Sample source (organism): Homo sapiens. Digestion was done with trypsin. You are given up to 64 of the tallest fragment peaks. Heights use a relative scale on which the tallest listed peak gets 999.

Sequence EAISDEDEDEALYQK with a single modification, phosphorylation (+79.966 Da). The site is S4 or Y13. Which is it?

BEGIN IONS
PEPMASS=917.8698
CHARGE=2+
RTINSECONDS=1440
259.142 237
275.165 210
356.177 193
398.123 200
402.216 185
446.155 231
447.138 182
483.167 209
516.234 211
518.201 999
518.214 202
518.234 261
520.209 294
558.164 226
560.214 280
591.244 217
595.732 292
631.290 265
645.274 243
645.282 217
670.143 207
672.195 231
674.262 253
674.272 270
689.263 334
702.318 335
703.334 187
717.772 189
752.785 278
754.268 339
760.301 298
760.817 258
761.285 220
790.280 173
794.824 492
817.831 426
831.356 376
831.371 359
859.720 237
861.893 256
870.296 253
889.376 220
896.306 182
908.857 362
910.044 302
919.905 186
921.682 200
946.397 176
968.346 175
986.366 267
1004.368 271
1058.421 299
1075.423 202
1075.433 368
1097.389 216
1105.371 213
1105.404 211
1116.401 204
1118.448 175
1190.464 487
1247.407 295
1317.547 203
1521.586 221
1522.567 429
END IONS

Checked against y3 at 518.201, y8 at 1075.433 and y9 at 1190.464: Y13 fits, no fit for S4. The location is Y13: EAISDEDEDEALY[Phospho]QK.

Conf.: very strong, 99%
Matched peaks: y3 = 518.201 | y4 = 631.290 | y5 = 702.318 | y6 = 831.371 | y7 = 946.397 | y8 = 1075.433 | y9 = 1190.464 | y9++ = 595.732 | y11++ = 717.772 | y12 = 1521.586 | y12++ = 761.285 | y13++ = 817.831 | b5 = 516.234 | b6 = 645.274 | b7 = 760.301 | b9 = 1004.368 | b12 = 1317.547 | y8-NH3 = 1058.421 | y12-NH3++ = 752.785 | b9-H2O = 986.366 | prec-H2O++ = 908.857 | int. SDED = 447.138